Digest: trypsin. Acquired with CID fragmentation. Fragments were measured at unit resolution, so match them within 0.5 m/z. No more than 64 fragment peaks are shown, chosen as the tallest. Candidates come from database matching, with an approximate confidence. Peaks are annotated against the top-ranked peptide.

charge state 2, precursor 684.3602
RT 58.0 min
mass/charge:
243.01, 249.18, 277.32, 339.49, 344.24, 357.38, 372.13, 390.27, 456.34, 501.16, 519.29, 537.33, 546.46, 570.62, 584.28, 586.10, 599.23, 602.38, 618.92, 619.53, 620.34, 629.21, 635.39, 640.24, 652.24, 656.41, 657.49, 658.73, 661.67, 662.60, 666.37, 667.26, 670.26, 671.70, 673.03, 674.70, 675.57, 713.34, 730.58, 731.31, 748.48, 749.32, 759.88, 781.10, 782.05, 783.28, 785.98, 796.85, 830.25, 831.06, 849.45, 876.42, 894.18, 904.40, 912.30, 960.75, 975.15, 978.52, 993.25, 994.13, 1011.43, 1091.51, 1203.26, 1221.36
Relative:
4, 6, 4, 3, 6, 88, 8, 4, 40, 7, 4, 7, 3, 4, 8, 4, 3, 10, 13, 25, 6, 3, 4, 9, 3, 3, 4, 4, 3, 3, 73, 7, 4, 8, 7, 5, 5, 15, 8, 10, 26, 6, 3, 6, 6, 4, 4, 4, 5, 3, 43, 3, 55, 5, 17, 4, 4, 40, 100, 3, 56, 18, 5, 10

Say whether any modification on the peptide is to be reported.
No reportable modification.

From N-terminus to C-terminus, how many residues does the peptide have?
11 residues long.

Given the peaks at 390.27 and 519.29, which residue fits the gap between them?
The step is 129.02; glutamate (E) has residue mass 129.04 and matches it.

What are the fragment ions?
249.18 a2
357.38 y3
372.13 b3-18
390.27 b3
456.34 y4
501.16 b4-18
519.29 b4
602.38 y5-17 or b5-18
619.53 y5
730.58 y6-18
731.31 b6-18 or y6-17
748.48 y6
849.45 y7
912.30 b7
978.52 y8
1011.43 b8
1091.51 y9
1221.36 b10

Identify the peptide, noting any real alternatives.
EFIETEYVPIK
Assignment confidence: 0.99